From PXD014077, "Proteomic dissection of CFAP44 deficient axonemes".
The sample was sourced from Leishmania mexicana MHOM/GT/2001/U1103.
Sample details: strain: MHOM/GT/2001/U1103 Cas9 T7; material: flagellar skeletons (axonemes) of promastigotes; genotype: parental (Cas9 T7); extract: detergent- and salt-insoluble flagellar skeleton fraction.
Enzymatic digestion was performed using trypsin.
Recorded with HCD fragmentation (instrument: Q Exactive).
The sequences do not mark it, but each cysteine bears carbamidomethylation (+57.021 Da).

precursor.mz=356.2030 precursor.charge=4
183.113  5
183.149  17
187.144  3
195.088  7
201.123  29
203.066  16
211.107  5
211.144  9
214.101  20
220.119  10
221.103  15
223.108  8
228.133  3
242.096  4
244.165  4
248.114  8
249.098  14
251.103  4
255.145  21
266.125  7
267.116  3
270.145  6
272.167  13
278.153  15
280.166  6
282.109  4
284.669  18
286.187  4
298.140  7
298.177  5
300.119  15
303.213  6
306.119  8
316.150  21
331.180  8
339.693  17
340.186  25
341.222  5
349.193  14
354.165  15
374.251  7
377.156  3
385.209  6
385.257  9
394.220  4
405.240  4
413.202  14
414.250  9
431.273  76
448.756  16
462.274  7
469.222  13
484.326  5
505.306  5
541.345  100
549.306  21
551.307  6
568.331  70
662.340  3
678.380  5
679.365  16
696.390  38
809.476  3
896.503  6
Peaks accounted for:
303.213 y2+
374.251 y3+
431.273 y4+
568.331 y5+
284.669 y5++
696.390 y6+
809.476 y7+
405.240 y7++
896.503 y8+
448.756 y8++
203.066 b2+
316.150 b3+
413.202 b4+
286.187 y2-NH3+
414.250 y4-NH3+
551.307 y5-NH3+
679.365 y6-NH3+
340.186 y6-NH3++
298.140 b3-H2O+
385.209 a4+
183.113 int LS-H2O
183.149 int LP-CO
195.088 int HG
201.123 int LS
211.144 int LP
266.125 int QH
280.166 int PLS-H2O
298.177 int PLS
394.220 int HGAK
Rank 1: SDLPLSIQHGAKR
P(correct): 99%
PTMs: none | Elemental formula: C61H104N20O19 | Theoretical neutral mass: 1420.7787 Da | Explained intensity: 53% | Cleavages seen: 10 of 12 | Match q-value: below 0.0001 | From protein: Uncharacterized protein (LMXM_34_4690, E9B6Z8) | Position in protein: 139-151 | Organism: Leishmania mexicana | Observed mass: 1420.783 Da | Order not fixed by the main ion series: S1-D2, K12-R13
Probably mixed in: AVGVIPR [z=2] - b3+ 228.133, y3+ 385.257, y4+ 484.326, y5+ 541.345